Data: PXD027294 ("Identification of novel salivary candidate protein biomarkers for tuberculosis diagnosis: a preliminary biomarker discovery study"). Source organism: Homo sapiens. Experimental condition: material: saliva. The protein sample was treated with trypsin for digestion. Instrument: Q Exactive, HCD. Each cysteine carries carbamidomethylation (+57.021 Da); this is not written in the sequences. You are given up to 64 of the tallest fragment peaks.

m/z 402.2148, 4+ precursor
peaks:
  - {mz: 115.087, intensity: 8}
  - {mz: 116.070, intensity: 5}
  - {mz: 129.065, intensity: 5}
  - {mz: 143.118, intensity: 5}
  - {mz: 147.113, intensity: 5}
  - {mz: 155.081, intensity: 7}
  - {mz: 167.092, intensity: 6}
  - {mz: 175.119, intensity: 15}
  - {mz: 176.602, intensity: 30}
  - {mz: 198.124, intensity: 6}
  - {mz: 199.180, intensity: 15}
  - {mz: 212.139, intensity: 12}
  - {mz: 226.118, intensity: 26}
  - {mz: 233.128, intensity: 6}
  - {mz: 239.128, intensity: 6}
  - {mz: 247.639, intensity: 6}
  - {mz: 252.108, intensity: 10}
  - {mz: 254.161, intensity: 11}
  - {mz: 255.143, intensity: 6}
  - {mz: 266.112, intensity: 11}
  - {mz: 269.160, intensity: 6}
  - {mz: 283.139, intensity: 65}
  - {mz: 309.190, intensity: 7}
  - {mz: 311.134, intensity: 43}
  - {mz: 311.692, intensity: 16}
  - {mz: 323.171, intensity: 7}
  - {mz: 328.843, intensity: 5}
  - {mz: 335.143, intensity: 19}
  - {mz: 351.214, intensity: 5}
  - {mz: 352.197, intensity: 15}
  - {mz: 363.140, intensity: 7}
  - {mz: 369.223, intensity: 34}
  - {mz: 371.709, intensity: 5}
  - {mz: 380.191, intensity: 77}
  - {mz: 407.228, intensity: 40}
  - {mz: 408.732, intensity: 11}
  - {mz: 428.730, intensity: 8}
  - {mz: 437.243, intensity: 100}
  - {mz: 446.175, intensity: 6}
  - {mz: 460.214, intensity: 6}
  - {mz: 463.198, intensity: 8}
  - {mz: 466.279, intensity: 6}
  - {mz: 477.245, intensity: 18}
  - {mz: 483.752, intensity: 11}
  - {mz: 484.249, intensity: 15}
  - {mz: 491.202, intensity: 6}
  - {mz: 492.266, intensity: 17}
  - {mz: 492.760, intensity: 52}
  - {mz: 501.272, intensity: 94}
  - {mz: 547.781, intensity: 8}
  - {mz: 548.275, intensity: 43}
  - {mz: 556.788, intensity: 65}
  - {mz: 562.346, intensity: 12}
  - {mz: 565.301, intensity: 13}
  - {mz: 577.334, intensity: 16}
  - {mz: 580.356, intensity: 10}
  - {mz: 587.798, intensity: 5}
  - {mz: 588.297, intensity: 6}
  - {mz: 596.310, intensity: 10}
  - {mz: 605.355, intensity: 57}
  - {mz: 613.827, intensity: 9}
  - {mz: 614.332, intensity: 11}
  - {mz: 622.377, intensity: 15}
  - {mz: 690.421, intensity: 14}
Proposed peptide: PQGPPQQGGHPRPPR
Certainty: probable, 90%
Chemical formula: C69H108N26O19
Calculated mass: 1604.8284 Da
Explained intensity: 67%
Bond coverage: 10 of 14
Neutral mass: 1604.830 Da
Interpreted peaks: internal GP 155.081, y1 175.119, y3-NH3²⁺ 176.602, a2 198.124, b2 226.118, internal GGH 252.108, y2-H2O 254.161, a3 255.143, b3-NH3 266.112, b3 283.139, y5²⁺ 311.692, internal PPQ 323.171, y3-H2O 351.214, y3-NH3 352.197, y3 369.223, y6-NH3²⁺ 371.709, b4 380.191, y7²⁺ 408.732, y8-NH3²⁺ 428.730, y8²⁺ 437.243, b5-NH3 460.214, b5 477.245, y9-NH3²⁺ 492.760, y9²⁺ 501.272, y10-NH3²⁺ 556.788, y10²⁺ 565.301, y5-NH3 605.355, y11²⁺ 613.827, y11²⁺ iso1 614.332, y5 622.377